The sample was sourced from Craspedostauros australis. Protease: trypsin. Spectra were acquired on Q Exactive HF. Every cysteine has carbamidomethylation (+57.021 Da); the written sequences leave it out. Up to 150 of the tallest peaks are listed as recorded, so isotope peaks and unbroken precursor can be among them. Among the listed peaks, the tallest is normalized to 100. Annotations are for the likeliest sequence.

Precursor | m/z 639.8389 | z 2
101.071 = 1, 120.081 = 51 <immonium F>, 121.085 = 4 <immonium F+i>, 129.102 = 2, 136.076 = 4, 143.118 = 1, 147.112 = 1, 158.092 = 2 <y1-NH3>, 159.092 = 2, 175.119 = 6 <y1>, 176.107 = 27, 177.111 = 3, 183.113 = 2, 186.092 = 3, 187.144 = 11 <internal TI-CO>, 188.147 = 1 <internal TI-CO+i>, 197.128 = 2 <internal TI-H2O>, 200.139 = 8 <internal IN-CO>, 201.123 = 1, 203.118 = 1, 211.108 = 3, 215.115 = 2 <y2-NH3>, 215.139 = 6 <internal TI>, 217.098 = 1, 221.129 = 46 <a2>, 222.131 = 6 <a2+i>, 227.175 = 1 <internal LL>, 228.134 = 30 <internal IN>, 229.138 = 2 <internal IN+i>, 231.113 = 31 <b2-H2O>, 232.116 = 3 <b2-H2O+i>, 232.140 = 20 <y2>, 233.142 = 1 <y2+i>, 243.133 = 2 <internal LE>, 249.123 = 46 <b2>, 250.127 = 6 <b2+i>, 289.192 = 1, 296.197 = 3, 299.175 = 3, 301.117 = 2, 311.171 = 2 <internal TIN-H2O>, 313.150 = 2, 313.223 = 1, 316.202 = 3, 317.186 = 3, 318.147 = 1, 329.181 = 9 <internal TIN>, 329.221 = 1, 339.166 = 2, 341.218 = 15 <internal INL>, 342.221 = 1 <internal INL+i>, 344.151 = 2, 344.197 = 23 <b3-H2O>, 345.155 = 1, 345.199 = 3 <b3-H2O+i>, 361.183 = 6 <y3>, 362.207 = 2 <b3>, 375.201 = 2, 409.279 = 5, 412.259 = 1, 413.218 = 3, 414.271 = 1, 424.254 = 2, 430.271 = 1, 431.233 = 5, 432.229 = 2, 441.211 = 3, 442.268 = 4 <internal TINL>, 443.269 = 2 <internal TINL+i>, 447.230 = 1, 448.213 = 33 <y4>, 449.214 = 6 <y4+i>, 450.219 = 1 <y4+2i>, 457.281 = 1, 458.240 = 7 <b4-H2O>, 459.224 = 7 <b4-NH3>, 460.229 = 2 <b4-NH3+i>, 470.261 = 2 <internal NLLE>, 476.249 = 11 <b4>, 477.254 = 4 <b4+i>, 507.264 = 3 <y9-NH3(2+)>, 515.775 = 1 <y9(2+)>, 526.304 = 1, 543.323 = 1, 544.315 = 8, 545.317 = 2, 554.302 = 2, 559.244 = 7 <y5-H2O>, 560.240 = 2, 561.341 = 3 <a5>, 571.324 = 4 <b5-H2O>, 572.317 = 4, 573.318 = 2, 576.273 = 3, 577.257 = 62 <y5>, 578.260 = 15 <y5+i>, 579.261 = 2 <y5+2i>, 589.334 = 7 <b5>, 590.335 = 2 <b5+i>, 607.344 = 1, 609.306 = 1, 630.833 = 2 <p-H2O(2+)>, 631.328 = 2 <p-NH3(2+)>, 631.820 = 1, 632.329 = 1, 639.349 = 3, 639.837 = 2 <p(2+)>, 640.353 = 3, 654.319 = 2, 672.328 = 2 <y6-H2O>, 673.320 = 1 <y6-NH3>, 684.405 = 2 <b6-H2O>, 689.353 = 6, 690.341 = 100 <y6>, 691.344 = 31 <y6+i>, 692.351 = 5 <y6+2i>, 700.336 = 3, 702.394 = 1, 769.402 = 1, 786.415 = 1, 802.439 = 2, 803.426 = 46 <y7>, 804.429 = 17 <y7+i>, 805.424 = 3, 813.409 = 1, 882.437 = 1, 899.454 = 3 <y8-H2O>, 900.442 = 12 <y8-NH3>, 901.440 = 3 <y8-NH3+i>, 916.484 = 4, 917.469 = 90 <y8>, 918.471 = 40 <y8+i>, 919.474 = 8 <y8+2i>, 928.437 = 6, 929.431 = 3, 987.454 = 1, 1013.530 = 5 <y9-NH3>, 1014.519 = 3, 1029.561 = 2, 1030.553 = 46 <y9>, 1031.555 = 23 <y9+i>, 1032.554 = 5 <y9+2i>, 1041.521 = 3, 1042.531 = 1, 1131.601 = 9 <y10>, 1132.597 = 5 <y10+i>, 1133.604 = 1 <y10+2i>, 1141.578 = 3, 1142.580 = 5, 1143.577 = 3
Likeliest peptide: FTINLLESQ(deam)GR (99%)
PTMs: deamidation on Q9
Elemental formula: C56H91N15O19
Monoisotopic mass: 1277.6616 Da
Backbone bonds with an ion: 10 of 10
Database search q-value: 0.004
Protein match: DUF7467 domain-containing protein (CAUS1442_LOCUS3012, A0A7R9WPN3)
Protein positions: 208-218
Taxon: Craspedostauros australis